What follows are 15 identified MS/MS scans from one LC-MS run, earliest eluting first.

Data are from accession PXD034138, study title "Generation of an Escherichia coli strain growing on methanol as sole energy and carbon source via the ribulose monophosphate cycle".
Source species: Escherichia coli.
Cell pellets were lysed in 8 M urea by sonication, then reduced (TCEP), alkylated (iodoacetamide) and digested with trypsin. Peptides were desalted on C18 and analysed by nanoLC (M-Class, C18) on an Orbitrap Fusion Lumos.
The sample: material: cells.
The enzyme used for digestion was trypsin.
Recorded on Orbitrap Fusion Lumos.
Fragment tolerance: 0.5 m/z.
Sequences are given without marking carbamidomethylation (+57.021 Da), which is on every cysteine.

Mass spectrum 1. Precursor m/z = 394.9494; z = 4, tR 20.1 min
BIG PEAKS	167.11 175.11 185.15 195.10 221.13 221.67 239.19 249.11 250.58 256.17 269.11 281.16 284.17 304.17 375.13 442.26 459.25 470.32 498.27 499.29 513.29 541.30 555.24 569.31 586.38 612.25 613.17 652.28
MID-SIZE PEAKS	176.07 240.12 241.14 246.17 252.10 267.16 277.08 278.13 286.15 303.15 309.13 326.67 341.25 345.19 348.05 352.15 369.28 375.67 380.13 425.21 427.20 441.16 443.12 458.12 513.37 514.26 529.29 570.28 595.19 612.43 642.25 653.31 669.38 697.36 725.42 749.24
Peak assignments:
175.11: y1
304.17: y2
441.16: y3
555.24: y5
612.25: y6
749.24: y7
375.13: y7++
256.17: b2
369.28: b3
185.15: b3++
569.31: b5
697.36: b6
286.15: y2-H2O
341.25: a3
470.32: a4
541.30: a5
669.38: a6
498.27: y4 or b4
Candidate sequences:
* VRIEAQMHGGGHER [very strong]

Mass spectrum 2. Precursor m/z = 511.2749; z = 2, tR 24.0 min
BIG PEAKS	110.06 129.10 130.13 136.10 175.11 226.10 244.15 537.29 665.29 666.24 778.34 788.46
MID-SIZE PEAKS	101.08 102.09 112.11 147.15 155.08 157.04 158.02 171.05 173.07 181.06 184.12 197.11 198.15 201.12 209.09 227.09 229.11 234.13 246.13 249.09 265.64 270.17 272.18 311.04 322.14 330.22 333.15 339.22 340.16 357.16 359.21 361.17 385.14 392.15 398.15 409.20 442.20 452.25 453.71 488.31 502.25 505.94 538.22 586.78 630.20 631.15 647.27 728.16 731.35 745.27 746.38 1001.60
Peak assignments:
175.11: y1
246.13: y2
409.20: y3
537.29: y4
665.29: y5
333.15: y5++
778.34: y6
453.71: y7++
244.15: b2
357.16: b3
157.04: y1-H2O
229.11: y2-NH3
392.15: y3-NH3
226.10: b2-H2O
339.22: b3-H2O
502.25: precursor-H2O++
136.10: immonium Y
538.22: y4 M+1
666.24: y5 M+1
Candidate sequences:
* DKLQQYAR [very strong]

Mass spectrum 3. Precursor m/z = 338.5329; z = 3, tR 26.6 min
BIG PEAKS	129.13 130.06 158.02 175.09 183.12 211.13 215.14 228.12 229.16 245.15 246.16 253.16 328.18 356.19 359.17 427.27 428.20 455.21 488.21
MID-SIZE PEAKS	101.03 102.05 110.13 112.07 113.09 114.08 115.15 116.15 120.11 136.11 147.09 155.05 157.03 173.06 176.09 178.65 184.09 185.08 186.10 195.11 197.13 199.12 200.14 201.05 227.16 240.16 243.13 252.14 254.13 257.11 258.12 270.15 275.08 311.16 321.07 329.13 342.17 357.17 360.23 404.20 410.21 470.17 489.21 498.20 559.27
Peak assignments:
175.09: y1
246.16: y2
359.17: y3
488.21: y4
559.27: y5
356.19: b3
178.65: b3++
455.21: b4
158.02: y1-NH3
342.17: y3-NH3
211.13: b2-NH3
129.13: a1
200.14: a2
228.12: b2 or b4++
328.18: a3 or b6++
357.17: b3 M+1
360.23: y3 M+1
489.21: y4 M+1
Candidate sequences:
* RAQVAELAR [very strong]

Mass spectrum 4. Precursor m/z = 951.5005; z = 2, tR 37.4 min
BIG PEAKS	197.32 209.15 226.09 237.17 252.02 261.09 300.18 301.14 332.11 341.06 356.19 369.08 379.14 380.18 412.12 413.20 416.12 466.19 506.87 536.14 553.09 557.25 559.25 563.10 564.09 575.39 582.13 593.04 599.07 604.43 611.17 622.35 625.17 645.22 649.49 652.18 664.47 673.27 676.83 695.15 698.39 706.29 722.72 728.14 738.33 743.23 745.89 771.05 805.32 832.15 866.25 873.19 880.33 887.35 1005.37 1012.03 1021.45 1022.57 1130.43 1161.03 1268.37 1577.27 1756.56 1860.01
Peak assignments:
261.09: y2
332.11: y3
673.27: y7
1022.57: y10
676.83: y14++
356.19: b4
413.20: b5
880.33: b10
1130.43: b12
Candidate sequences:
* GLKGGHSGGEIHVGLGNANK [very strong]

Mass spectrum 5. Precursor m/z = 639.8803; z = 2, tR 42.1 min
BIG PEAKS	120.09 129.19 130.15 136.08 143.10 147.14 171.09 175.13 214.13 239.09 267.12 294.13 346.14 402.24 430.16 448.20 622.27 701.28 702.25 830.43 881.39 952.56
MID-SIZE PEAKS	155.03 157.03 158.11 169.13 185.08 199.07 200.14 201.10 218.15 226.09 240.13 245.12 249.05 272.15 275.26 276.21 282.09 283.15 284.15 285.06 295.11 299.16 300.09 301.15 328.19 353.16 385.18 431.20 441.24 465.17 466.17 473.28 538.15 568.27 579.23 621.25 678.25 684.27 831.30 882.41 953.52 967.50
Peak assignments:
147.14: y1
275.26: y2
568.27: y5
881.39: y8
952.56: y9
143.10: b2
214.13: b3
129.19: y1-H2O
830.43: b9-H2O
299.16: a4
831.30: b9-H2O M+1
882.41: y8 M+1
953.52: y9 M+1
Candidate sequences:
* AAALAAEIHGVKK [strong]

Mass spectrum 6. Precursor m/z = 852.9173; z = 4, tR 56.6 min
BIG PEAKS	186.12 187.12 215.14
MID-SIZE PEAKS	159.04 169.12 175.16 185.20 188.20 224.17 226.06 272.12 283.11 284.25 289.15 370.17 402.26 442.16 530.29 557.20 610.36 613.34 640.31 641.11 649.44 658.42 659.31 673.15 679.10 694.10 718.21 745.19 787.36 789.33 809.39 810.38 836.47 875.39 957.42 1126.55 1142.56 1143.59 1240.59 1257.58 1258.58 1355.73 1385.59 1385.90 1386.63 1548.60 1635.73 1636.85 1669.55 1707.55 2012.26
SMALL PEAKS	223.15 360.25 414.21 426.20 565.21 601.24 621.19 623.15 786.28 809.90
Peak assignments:
175.16: y1
289.15: y2
402.26: y3
530.29: y4
658.42: y5
957.42: y8
1257.58: y11
1385.59: y12
1635.73: y14
215.14: b2
272.12: y2-NH3
640.31: y5-H2O
1240.59: y11-NH3
809.39: y14-H2O++
187.12: a2
875.39: b25+++ or y15++
1142.56: y10 or b11
1636.85: y14 M+1
Candidate sequences:
* TIVSDGKPQTDNDTGMISYKDANGNKQQINR [strong]

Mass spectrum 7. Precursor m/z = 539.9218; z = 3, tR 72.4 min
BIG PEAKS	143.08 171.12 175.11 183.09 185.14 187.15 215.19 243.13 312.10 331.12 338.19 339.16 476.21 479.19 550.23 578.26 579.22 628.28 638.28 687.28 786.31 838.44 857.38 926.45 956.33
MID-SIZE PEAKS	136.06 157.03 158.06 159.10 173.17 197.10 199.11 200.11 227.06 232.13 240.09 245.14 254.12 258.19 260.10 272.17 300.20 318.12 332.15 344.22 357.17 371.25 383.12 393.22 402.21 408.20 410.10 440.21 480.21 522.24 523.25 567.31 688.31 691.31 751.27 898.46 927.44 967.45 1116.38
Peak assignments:
175.11: y1
338.19: y2
227.06: y3++
550.23: y4
687.28: y5
344.22: y5++
786.31: y6
857.38: y7
956.33: y8
479.19: y8++
1116.38: y9
171.12: b2
300.20: b3
157.03: y1-H2O
143.08: a2
272.17: a3
136.06: immonium Y
Candidate sequences:
* IGEMACVAVHPDYR [very strong]

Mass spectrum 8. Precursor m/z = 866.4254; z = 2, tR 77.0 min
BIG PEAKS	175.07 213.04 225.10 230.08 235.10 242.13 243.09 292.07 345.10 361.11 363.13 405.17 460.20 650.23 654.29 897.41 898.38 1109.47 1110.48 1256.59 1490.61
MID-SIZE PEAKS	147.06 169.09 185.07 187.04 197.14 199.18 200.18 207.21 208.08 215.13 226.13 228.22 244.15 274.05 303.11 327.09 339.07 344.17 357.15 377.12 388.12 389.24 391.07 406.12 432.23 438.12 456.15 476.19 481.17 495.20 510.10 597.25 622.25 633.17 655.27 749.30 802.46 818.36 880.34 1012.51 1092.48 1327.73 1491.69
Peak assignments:
175.07: y1
274.05: y2
361.11: y3
460.20: y4
597.25: y5
654.29: y6
897.41: y8
1012.51: y9
1109.47: y10
1256.59: y11
1327.73: y12
1490.61: y13
242.13: b2
405.17: b3
476.19: b4
344.17: y3-NH3
880.34: y8-NH3
1092.48: y10-NH3
225.10: b2-NH3
388.12: b3-NH3
818.36: b7-NH3
377.12: a3
406.12: b3 M+1
655.27: y6 M+1
898.38: y8 M+1
1110.48: y10 M+1
1491.69: y13 M+1
Candidate sequences:
* IQYAFPDNEGHVSVR [very strong]

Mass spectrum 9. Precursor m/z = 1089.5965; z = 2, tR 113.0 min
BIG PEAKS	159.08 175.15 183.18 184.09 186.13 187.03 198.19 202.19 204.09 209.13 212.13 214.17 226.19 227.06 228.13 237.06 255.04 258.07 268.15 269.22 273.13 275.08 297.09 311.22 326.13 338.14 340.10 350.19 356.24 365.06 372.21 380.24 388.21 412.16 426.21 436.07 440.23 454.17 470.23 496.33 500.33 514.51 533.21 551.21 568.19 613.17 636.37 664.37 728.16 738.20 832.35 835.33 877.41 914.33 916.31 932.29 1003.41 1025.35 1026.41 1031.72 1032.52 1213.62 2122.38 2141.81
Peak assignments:
204.09: y2
275.08: y3
388.21: y4
356.24: b3
514.51: b5
613.17: b6
914.33: b9
1213.62: b13
186.13: y2-H2O
258.07: y3-NH3
338.14: b3-H2O
426.21: b4-NH3
496.33: b5-H2O
214.17: a2
Candidate sequences:
* KLNSAVFPGGQGGPLMHVIAGK [strong]

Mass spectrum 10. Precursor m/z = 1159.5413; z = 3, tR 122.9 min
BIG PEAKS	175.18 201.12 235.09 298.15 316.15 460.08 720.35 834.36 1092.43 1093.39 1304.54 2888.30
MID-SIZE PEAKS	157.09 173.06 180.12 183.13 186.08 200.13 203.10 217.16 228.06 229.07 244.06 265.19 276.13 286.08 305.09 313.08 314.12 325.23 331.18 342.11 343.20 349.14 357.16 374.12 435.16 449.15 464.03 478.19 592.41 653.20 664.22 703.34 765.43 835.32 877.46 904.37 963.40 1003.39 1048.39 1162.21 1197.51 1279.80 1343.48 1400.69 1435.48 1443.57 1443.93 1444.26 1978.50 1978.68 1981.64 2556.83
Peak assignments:
175.18: y1
720.35: y6
834.36: y7
963.40: y8
1092.43: y9
1304.54: y11
1197.51: y21++
1343.48: y23++
1443.57: y25++
201.12: b2
316.15: b3
157.09: y1-H2O
305.09: y2-NH3
703.34: y6-NH3
183.13: b2-H2O
298.15: b3-H2O
904.37: b8-NH3
173.06: a2
435.16: a4
835.32: y7 M+1
1093.39: y9 M+1
Candidate sequences:
* LSDFKSNEYANLVGGERYEPDEENPMLGFR [strong]

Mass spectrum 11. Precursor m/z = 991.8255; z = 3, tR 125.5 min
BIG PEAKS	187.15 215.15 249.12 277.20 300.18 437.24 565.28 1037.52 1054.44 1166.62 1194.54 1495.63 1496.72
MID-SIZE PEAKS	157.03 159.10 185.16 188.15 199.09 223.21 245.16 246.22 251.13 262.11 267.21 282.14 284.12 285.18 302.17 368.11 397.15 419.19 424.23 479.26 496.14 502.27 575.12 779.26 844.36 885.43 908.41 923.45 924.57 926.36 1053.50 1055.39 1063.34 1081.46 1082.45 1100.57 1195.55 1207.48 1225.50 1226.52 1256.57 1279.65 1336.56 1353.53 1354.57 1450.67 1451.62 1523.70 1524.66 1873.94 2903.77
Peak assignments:
262.11: y2
565.28: y4
779.26: y6
1054.44: y8
1256.57: y10
1353.53: y11
1450.67: y12
277.20: b2
424.23: b3
923.45: b7
1081.46: b9
1194.54: b10
1523.70: b13
1037.52: y8-NH3
1336.56: y11-NH3
249.12: a2
1053.50: a9
1166.62: a10
1279.65: a11
924.57: b7 M+1
1055.39: y8 M+1
1082.45: b9 M+1
1195.55: b10 M+1
1354.57: y11 M+1
1451.62: y12 M+1
1524.66: b13 M+1
Candidate sequences:
* YLFIDRDGTLISEPPSDFQVDRFDK [very strong]

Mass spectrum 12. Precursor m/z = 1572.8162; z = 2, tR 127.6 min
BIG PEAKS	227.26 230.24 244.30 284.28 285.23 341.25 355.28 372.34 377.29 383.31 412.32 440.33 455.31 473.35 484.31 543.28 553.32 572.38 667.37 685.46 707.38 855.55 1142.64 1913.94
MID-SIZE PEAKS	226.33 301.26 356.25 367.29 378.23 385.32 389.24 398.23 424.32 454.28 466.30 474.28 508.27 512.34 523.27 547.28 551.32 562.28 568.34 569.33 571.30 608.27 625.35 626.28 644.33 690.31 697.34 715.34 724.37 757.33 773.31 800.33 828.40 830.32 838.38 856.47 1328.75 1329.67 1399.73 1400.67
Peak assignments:
244.30: y2
372.34: y3
473.35: y4
572.38: y5
685.46: y6
855.55: y8
1142.64: y11
1328.75: y13
1399.73: y14
757.33: y15++
1913.94: y19
230.24: b2
377.29: b3
508.27: b4
226.33: y2-H2O
227.26: y2-NH3
355.28: y3-NH3
455.31: y4-H2O
547.28: b5-H2O
644.33: b6-H2O
773.31: b7-H2O
830.32: b8-H2O
378.23: b3 M+1
856.47: y8 M+1
1329.67: y13 M+1
1400.67: y14 M+1
Candidate sequences:
* TQFMGPEGVANVSLSNIAGESAEGLLVTKPK [strong]

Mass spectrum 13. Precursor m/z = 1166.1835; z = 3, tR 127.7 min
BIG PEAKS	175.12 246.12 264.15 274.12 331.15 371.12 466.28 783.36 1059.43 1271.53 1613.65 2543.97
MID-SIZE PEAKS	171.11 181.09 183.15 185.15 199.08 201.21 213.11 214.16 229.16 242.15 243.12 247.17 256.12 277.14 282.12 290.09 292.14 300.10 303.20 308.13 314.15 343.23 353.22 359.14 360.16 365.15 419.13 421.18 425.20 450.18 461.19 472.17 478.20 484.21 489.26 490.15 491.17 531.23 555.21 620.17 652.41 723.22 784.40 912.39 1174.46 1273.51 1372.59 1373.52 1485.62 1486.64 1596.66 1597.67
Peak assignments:
175.12: y1
303.20: y2
466.28: y3
652.41: y5
783.36: y6
912.39: y7
1059.43: y8
1174.46: y9
1271.53: y10
1372.59: y11
1485.62: y12
1613.65: y13
274.12: b2
421.18: b3
1596.66: y13-NH3
256.12: b2-H2O
620.17: b5-H2O
246.12: a2
723.22: a6
784.40: y6 M+1
1486.64: y12 M+1
Candidate sequences:
* CIFCGLCEEACPTTAIQLTPDFEMGEYKR [very strong]

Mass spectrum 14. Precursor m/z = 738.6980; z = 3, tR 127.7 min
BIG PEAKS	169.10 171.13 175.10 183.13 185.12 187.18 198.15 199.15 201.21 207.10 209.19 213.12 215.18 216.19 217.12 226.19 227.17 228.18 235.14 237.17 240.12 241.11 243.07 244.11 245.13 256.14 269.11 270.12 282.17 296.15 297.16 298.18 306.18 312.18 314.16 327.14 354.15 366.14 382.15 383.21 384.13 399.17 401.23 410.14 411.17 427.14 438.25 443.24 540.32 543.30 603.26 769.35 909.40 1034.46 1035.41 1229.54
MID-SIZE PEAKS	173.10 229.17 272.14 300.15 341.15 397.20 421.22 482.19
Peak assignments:
175.10: y1
306.18: y2
443.24: y3
603.26: y4
1034.46: y8
427.14: b4
201.21: a2
298.18: a3
399.17: a4
Candidate sequences:
* LDPTTVTPQQVFNAVCHMR [strong]

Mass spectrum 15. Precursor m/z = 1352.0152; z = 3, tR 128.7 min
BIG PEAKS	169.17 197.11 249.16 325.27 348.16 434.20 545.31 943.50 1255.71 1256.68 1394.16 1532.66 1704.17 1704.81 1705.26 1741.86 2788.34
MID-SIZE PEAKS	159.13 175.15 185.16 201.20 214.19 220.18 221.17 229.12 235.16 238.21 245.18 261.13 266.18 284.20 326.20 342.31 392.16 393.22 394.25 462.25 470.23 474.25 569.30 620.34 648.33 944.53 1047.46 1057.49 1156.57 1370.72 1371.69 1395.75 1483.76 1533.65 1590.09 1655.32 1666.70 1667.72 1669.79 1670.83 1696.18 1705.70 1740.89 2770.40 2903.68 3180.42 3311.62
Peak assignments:
175.15: y1
474.25: y4
545.31: y5
943.50: y9
1057.49: y10
1156.57: y11
1255.71: y12
1370.72: y13
1483.76: y14
1669.79: y15
1740.89: y16
1394.16: y25++
1590.09: y28++
1655.32: y29++
1704.17: y30++
284.20: b3
648.33: b6
245.18: y2-NH3
2770.40: y25-NH3
169.17: b2-H2O
266.18: b3-H2O
620.34: a6
944.53: y9 M+1
1256.68: y12 M+1
1371.69: y13 M+1
Candidate sequences:
* SVPVQHPMYIDGQFVTWRGDAWIDVVNPATEAVISR [strong]